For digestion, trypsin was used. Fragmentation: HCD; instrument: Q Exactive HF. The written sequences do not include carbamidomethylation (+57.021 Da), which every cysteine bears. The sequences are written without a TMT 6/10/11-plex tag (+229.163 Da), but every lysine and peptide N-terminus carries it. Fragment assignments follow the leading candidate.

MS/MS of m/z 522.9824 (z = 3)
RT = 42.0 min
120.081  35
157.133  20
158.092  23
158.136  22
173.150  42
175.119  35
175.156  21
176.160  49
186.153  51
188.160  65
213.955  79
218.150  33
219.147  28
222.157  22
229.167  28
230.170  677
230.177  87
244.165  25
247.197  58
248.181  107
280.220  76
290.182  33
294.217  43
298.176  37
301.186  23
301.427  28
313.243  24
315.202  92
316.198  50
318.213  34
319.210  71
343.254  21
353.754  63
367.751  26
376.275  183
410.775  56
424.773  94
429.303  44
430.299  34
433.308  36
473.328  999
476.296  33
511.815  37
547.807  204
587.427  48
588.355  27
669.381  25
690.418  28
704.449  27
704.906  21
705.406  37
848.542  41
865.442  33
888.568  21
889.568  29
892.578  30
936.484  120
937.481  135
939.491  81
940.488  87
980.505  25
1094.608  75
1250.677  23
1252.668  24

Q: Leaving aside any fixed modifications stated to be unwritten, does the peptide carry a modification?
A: None to report.

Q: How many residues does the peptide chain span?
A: The peptide is 7 residues long.

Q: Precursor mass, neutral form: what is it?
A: Neutral mass = 3 × (m/z − 1.00728) = 1565.925 Da.

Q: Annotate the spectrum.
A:
376.275,y1
473.328,y2
588.355,y3
980.505,y6
587.427,b1
294.217,b1^2+
367.751,b2^2+
848.542,b3
424.773,b3^2+
1094.608,b5
547.807,b5^2+
120.081,imm F
230.170,intact tag

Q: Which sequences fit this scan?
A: KFNMDPK
Match probability: 99%

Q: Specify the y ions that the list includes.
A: y1, y2, y3 and y6.

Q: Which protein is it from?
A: Cytohesin-1 (Cyth1, Q9QX11), residues 72 to 78; the same sequence is also encoded elsewhere (other genes: 3).

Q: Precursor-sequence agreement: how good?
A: Against the calculated m/z of 522.9809, the error is +2.9 ppm.